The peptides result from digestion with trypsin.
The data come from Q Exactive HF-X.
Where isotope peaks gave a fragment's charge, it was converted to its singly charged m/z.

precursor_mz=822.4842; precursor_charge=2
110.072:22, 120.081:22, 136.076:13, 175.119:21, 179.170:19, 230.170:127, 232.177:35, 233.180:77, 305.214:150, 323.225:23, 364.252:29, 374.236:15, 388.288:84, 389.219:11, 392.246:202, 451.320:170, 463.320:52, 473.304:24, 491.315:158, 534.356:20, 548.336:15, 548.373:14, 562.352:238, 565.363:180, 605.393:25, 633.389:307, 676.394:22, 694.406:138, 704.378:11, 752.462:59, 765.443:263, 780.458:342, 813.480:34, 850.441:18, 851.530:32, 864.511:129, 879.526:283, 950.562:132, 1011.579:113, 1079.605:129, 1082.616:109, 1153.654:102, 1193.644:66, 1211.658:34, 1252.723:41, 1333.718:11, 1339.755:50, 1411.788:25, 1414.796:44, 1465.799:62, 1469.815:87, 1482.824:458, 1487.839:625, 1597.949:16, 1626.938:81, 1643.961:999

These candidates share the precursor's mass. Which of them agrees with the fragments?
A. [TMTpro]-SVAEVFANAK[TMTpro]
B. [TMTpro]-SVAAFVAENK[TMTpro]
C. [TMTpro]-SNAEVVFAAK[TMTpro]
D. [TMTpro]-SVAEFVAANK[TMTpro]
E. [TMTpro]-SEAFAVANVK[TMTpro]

B fits best. b and y ions with a match: 8 for A, 18 for B, 4 for C, 10 for D and 5 for E.

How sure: 0.99
Fragment ions:
120.081	imm(F)
305.214	intact tag
364.252	a1
389.219	int. VAAF
392.246	b1
451.320	y1
463.320	a2
473.304	b2-H2O
491.315	b2
534.356	a3
548.336	y2-NH3
562.352	b3
565.363	y2
605.393	a4
633.389	b4
676.394	y3-H2O
694.406	y3
752.462	a5
765.443	y4
780.458	b5
813.480	precursor-H2O++
851.530	a6
864.511	y5
879.526	b6
950.562	b7
1011.579	y6
1079.605	b8
1082.616	y7
1153.654	y8
1193.644	b9
1252.723	y9
1643.961	precursor